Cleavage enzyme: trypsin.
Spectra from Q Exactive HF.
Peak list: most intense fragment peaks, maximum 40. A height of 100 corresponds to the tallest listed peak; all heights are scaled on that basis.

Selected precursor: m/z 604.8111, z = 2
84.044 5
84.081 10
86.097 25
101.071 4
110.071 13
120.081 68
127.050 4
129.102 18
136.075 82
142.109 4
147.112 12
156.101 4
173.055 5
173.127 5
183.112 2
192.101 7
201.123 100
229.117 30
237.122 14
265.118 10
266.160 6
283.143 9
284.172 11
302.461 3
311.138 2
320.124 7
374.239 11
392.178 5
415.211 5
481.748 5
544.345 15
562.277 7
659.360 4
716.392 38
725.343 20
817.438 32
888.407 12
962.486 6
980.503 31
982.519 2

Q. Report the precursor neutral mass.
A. 1207.608 Da, found by subtracting 1.00728 from the m/z and multiplying the difference by 2.

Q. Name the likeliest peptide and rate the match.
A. DIYTGDGINIK, probability 99%

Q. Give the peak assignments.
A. 84.08 = imm K-17 | 86.10 = imm L/I | 129.10 = y1-18 | 136.08 = imm Y | 147.11 = y1 | 201.12 = a2 | 229.12 = b2 | 237.12 = int. YT-28 | 265.12 = int. YT | 374.24 = y3 | 392.18 = b3 | 481.75 = y9-18^2+ | 544.35 = y5 | 716.39 = y7 | 817.44 = y8 | 962.49 = y9-18 | 980.50 = y9
Probable co-eluting peptide: GDFYYFMHK [z=2] - 173.06 = b2 | 284.17 = y2 | 320.12 = b3 | 415.21 = y3 | 562.28 = y4 | 725.34 = y5 | 888.41 = y6